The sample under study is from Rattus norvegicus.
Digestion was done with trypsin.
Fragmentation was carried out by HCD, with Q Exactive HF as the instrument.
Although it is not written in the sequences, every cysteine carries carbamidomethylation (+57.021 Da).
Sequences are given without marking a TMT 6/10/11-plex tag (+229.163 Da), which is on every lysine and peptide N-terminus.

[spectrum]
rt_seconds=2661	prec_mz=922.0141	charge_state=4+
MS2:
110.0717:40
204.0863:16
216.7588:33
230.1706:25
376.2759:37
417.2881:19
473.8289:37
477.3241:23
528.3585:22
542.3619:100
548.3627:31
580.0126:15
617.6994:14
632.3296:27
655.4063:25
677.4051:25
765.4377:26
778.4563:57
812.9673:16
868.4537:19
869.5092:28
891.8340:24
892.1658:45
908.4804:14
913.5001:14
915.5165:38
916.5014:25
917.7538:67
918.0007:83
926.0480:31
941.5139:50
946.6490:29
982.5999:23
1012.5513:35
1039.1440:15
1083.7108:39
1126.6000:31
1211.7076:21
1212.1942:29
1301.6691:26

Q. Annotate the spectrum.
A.
376.2759,y1
477.3241,y2
548.3627,y3
677.4051,y4
778.4563,y5
941.5139,y6
1012.5513,y7
1126.6000,y8
632.3296,y9++
1301.6691,y21++
417.2881,b3++
946.6490,b4
473.8289,b4++
1083.7108,b5
542.3619,b5++
655.4063,b7++
812.9673,b10++
869.5092,b11++
580.0126,b11+++
926.0480,b12++
617.6994,b12+++
982.5999,b13++
1039.1440,b14++
1211.7076,b17++
891.8340,b19+++
915.5165,b20+++
917.7538,p-NH3++++
110.0717,H immonium
230.1706,cleaved tag
892.1658,b19+++ 13C
918.0007,p-NH3++++ 13C

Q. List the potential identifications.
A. KFVIHPESNNLIIIETDHNAYTEATK - high

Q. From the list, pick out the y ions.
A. y1, y2, y3, y4, y5, y6, y7, y8, y9 and y21.

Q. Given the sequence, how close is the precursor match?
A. The m/z calculates to 922.0106, so the error is +3.8 ppm.